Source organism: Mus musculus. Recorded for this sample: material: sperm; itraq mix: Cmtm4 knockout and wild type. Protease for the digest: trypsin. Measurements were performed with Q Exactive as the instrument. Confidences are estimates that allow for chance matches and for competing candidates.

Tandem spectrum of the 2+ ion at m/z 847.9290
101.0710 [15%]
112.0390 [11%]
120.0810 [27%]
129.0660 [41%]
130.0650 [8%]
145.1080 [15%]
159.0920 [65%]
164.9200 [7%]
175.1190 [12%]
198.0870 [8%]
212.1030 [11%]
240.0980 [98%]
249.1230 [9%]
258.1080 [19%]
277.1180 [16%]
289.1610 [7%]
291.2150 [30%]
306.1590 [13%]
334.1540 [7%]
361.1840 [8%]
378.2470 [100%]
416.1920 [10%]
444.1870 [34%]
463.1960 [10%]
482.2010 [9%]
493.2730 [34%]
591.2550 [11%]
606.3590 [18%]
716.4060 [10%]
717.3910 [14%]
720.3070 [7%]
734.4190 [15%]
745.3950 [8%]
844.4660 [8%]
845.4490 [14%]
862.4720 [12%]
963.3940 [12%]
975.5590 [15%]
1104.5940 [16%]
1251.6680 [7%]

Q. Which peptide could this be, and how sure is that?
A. [+42.0106]-SQWFELQQLDSK[+144.1021] - near certain

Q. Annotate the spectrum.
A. imm(Q) 101.0710, imm(F) 120.0810, whole tag 145.1080, imm(W) 159.0920, b2-H2O 240.0980, int FE-CO 249.1230, b2 258.1080, int FE 277.1180, y1 291.2150, int WF-CO 306.1590, int WF 334.1540, y2 378.2470, a3 416.1920, b3 444.1870, int WFE 463.1960, y3 493.2730, b4 591.2550, y4 606.3590, y5-H2O 716.4060, y5-NH3 717.3910, b5 720.3070, y5 734.4190, y6-H2O 844.4660, y6-NH3 845.4490, y6 862.4720, y7 975.5590, y8 1104.5940, y9 1251.6680

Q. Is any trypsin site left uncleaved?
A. There are none.